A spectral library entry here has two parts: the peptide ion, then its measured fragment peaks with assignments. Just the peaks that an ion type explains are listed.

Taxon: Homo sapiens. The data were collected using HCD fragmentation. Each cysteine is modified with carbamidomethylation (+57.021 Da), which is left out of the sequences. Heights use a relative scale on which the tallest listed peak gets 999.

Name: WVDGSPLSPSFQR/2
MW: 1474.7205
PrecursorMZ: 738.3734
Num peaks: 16
120.0831 22 immonium F
159.0938 314 immonium W
175.1209 50 y1
183.1529 24 internal PL-CO
211.1479 26 internal PL
258.1634 557 a2
286.1582 148 b2
527.2328 36 b5-H2O
634.3398 306 y5
721.3685 231 y6
834.4580 39 y7
914.4899 44 y8-NH3
931.5097 999 y8
1018.5523 51 y9
1075.5675 236 y10
1190.5917 576 y11
Confidence in the match: very strong

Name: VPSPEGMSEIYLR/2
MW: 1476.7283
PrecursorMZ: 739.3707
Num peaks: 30
102.0556 82 immonium E
136.0759 154 immonium Y
157.0975 411 internal PS-CO
167.0817 97 internal PS-H2O
169.1336 393 a2
175.1192 395 y1
185.0923 524 internal PS
197.1286 410 b2
199.1080 424 internal PE-CO
217.0818 62 internal SE
227.1028 394 internal PE
284.1248 194 internal PEG
284.1611 179 b3
288.2047 38 y2
296.1238 125 internal SPE-H2O
314.1348 83 internal SPE
415.1650 68 internal PEGM
451.2682 127 y3
564.3547 198 y4
588.7966 59 y10-H2O 2+
597.7955 459 y10 2+
641.3087 37 y11 2+
693.3920 114 y5
780.4258 412 y6
911.4666 167 y7
968.4869 999 y8
1079.5277 79 y9-H2O
1097.5271 420 y9
1194.5820 552 y10
1281.6182 393 y11
Confidence in the match: very strong

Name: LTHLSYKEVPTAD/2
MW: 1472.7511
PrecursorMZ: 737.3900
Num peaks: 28
110.0736 243 immonium H
134.0471 44 y1
136.0785 58 immonium Y
171.1153 89 internal PT-CO
173.0947 42 internal TA
181.0996 75 internal PT-H2O
199.1107 297 internal PT
205.0840 47 y2
223.1599 59 internal HL-CO
239.1170 68 internal TH
251.1539 111 internal HL
334.1927 90 b3-H2O
352.2032 558 b3
385.1780 88 y4-H2O
403.1880 999 y4
437.2953 98 a4
465.2896 121 b4
502.2591 61 y5
630.3237 353 y11 2+
670.8754 88 b12 2+
680.8425 86 y12 2+
697.3773 88 b6-H2O
728.8848 83 p-NH3 2+
954.5226 101 b8-H2O
972.5341 109 b8
1009.5054 375 y9
1071.5995 581 b9
1122.5912 98 y10
Confidence in the match: very strong

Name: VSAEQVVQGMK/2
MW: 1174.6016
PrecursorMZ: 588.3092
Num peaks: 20
101.0714 406 immonium Q
102.0555 487 immonium E
104.0534 138 immonium M
129.1025 999 y1-H2O
130.0867 503 y1-NH3
147.1129 904 y1
159.1129 494 a2
169.0974 574 b2-H2O
187.1080 156 b2
240.1344 418 b3-H2O
335.1749 424 y3
445.2223 125 y4-H2O
446.2082 287 y4-NH3
463.2326 517 y4
562.2999 698 y5
661.3714 543 y6
772.4028 471 y7-NH3
789.4247 363 y7
918.4724 154 y8
989.5012 271 y9
Confidence in the match: very strong

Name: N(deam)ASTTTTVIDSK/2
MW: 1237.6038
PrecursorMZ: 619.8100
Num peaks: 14
159.0762 979 a2
171.0767 130 internal ST-H2O
187.0713 999 b2
189.0882 194 internal ST
234.1449 819 y2
274.1035 677 b3
349.1726 302 y3
357.1415 261 b4-H2O
458.1926 228 b5-H2O
462.2575 939 y4
662.3719 272 y6
763.4225 795 y7
864.4724 955 y8
965.5186 356 y9
Confidence in the match: very strong